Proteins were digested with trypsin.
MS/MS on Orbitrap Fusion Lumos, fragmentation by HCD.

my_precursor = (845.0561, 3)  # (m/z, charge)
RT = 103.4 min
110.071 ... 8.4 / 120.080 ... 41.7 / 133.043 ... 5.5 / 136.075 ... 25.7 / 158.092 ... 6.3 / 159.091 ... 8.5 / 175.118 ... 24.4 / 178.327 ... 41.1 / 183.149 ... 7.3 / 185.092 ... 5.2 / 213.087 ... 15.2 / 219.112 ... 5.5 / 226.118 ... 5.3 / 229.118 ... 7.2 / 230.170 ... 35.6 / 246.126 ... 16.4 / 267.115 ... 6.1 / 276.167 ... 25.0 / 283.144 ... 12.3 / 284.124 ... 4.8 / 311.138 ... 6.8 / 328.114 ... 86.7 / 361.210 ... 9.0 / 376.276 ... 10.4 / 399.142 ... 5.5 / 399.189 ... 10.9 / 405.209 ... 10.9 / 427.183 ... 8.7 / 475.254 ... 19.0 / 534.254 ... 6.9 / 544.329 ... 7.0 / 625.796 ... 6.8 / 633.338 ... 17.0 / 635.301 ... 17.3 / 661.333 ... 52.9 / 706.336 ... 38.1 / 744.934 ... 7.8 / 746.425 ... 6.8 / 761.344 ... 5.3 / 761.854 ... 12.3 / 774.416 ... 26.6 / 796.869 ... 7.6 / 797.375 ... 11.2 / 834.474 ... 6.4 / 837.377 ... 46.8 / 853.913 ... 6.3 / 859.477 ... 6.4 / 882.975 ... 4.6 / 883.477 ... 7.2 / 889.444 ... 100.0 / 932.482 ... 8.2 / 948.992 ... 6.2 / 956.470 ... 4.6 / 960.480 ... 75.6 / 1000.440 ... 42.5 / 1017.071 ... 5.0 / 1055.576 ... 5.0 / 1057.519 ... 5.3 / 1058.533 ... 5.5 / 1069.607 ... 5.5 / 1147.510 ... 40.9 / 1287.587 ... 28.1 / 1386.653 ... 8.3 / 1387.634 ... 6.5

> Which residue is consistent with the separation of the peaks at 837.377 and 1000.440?
gap=163.063; residue=tyrosine (Y); residue mass=163.063

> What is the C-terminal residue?
Arginine, R.

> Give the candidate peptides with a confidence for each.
{"(tmt)-MNWIDAPDDVFYMATEETR": 0.99}

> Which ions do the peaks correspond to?
175.118 is y1 +R | 276.167 is y2 +T | 405.209 is y3 +E | 534.254 is y4 +E | 635.301 is y5 +T | 706.336 is y6 +A | 837.377 is y7 +M | 1000.440 is y8 +Y | 1147.510 is y9 +F | 361.210 is b1 +(tmt)-M | 475.254 is b2 +N | 661.333 is b3 +W | 774.416 is b4 +I | 889.444 is b5 +D | 960.480 is b6 +A | 1287.587 is b9 +PDD | 1386.653 is b10 +V | 158.092 is y1-NH3 | 633.338 is a3 | 746.425 is a4 | 932.482 is a6 | 185.092 is PD-CO internal | 213.087 is PD internal | 229.118 is ID internal | 283.144 is FY-CO internal | 284.124 is DAP internal | 311.138 is FY internal | 328.114 is PDD internal | 427.183 is PDDV internal | 120.080 is Imm-F | 136.075 is Imm-Y | 159.091 is Imm-W | 230.170 is whole tag

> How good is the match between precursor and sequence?
The computed m/z is 845.0574; the error is therefore -1.6 ppm.

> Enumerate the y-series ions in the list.
y1, y2, y3, y4, y5, y6, y7, y8 and y9.

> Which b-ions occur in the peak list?
b1, b2, b3, b4, b5, b6, b9 and b10.

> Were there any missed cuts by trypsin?
None were missed.